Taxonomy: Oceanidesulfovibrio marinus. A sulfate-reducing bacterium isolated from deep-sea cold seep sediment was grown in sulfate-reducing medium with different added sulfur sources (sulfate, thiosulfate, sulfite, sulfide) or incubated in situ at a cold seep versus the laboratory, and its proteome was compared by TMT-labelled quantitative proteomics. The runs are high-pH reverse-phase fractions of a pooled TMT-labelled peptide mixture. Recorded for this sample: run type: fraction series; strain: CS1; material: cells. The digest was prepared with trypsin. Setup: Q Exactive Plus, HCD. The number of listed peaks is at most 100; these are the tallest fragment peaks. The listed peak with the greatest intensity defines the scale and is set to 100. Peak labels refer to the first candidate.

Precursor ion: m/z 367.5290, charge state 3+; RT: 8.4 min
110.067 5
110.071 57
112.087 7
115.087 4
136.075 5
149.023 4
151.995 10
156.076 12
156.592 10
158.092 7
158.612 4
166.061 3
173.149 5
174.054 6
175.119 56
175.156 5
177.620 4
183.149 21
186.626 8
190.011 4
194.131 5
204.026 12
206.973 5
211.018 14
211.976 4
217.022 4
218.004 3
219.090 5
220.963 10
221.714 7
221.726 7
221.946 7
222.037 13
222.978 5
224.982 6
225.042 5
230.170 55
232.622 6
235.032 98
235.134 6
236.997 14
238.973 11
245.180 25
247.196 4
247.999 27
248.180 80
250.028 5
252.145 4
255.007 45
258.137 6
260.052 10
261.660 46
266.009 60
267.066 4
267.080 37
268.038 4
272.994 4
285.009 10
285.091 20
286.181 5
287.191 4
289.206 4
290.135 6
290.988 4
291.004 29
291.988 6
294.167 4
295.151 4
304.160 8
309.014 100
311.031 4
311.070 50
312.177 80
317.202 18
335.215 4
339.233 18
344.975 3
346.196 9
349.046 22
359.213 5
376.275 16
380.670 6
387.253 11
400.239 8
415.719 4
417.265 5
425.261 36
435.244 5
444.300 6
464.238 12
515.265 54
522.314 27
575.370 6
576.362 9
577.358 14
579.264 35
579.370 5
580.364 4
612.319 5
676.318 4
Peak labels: 175.119 is y1 +R; 312.177 is y2 +H; 156.592 is y2++; 425.261 is y3 +I; 522.314 is y4 +P; 261.660 is y4++; 317.202 is b1 +[+229.1629]-S; 464.238 is b2 +M[+15.9949]; 579.264 is b3 +D; 676.318 is b4 +P; 158.092 is y1-NH3; 294.167 is y2-H2O; 295.151 is y2-NH3; 400.239 is b2-CH4SO; 515.265 is b3-CH4SO; 612.319 is b4-CH4SO; 289.206 is a1; 346.196 is precursor-CH4SO+++; 110.071 is immonium H; 112.087 is immonium R-NH3; 230.170 is intact tag
Proposed peptides:
1) [+229.1629]-SM[+15.9949]DPIHR	confident, 99%
Mods: a TMT 6/10/11-plex tag on the N-terminus and oxidation on M2; Mass error: +0.4 ppm; Bonds covered: 6 of 6; Measured neutral mass: 1099.565 Da; Termini: one end was not made by the enzyme